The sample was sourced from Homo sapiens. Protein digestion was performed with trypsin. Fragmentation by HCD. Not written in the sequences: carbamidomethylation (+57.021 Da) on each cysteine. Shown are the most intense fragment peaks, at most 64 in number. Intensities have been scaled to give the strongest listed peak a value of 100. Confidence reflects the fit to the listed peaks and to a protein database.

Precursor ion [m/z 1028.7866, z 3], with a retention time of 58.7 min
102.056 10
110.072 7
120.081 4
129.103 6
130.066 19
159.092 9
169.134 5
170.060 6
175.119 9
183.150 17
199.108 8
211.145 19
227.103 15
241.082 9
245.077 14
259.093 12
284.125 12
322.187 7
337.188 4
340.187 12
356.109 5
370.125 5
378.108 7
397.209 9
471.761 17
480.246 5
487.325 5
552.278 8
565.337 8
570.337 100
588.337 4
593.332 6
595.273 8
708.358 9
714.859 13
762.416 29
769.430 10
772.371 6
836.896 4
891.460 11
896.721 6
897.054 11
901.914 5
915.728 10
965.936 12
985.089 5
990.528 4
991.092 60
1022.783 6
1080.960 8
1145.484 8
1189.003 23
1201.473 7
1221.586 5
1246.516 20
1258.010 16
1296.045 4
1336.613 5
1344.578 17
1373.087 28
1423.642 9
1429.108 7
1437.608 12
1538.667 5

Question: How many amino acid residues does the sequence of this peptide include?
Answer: The peptide has 27 residues.

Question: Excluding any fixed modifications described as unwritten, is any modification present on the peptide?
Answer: No, nothing to report.

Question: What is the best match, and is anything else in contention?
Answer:
  LPEGPVDSEDDEEEDEEIDRTDPLQGR: 99%

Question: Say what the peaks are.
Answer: [(175.12, "y1"), (570.34, "y5"), (471.76, "y8^2"), (714.86, "y12^2"), (772.37, "y13^2"), (836.90, "y14^2"), (965.94, "y16^2"), (1080.96, "y18^2"), (1145.48, "y19^2"), (1189.00, "y20^2"), (1246.52, "y21^2"), (1296.05, "y22^2"), (1344.58, "y23^2"), (1373.09, "y24^2"), (915.73, "y24^3"), (1437.61, "y25^2"), (991.09, "y26^3"), (211.15, "b2"), (340.19, "b3"), (397.21, "b4"), (593.33, "b6"), (708.36, "b7"), (1258.01, "b22^2"), (183.15, "a2"), (565.34, "a6"), (1022.78, "prec-H2O^3"), (199.11, "PE-CO internal"), (227.10, "PE internal"), (241.08, "EE-H2O internal"), (245.08, "ED internal"), (259.09, "EE internal"), (284.13, "PEG internal"), (480.25, "PEGPV internal"), (595.27, "PEGPVD internal"), (102.06, "imm E")]